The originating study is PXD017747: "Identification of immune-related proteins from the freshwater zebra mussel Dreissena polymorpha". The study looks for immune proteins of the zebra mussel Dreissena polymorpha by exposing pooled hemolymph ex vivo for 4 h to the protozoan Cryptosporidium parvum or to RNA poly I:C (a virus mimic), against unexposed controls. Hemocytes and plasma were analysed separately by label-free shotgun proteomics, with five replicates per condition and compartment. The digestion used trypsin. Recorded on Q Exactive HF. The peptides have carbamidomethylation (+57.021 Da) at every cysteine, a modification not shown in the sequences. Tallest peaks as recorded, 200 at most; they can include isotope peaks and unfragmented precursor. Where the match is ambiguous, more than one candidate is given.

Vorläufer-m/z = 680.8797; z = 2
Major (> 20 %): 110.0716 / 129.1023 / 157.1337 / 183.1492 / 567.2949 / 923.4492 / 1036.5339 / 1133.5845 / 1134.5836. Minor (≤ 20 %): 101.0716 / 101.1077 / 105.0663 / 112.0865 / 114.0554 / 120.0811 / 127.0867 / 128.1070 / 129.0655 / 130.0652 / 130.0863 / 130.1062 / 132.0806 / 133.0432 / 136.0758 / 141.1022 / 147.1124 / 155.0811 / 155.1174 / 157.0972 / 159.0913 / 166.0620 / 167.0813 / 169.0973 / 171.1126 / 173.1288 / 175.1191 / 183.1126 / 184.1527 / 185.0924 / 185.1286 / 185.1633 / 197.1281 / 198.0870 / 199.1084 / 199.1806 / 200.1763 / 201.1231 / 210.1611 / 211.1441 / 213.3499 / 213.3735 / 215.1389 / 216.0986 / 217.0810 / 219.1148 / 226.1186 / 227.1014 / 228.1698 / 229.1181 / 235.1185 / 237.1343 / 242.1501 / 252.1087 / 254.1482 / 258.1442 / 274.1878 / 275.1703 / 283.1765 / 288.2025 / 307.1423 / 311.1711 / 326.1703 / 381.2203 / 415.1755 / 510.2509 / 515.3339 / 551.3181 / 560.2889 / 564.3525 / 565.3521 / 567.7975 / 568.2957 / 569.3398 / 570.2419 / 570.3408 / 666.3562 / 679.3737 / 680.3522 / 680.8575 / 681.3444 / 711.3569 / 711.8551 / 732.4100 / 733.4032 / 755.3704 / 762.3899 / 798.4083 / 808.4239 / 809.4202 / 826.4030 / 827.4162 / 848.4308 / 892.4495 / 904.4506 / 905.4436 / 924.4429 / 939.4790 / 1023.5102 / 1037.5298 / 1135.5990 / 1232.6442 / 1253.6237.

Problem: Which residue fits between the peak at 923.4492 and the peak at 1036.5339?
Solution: They sit 113.0847 apart, and that matches leucine or isoleucine (L/I) (residue mass 113.0841).

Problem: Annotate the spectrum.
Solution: 175.12 -> y1 +R, 288.20 -> y2 +I, 564.35 -> y4 +LY, 808.42 -> y6 +ED, 923.45 -> y7 +D, 1036.53 -> y8 +L, 1133.58 -> y9 +P, 567.29 -> y9++, 1232.64 -> y10 +V, 228.17 -> b2 +KV, 905.44 -> y7-H2O, 510.25 -> y8-NH3++, 210.16 -> b2-H2O, 211.14 -> b2-NH3, 101.11 -> a1, 200.18 -> a2, 326.17 -> internal PLD, 570.24 -> internal PLDED, 112.09 -> imm(R-NH3), 136.08 -> imm(Y), 565.35 -> y4 13C, 567.80 -> y9++ 13C, 568.30 -> y9++ 13C2, 809.42 -> y6 13C, 1037.53 -> y8 13C, 1134.58 -> y9 13C

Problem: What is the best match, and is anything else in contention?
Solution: KVPLDEDLYIR
Confidence: secure, 99%
Alternatives: none in contention

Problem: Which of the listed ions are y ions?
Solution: y1, y2, y4, y6, y7, y8, y9 and y10.

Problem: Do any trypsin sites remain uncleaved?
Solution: Missed sites: 1, after K1.

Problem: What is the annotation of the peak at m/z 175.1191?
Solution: Peak at m/z 175.1191, assigned y1: the last residue (R), charge 1+.

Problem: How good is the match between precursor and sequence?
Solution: The calculated m/z is 680.8772, so the error is +3.7 ppm.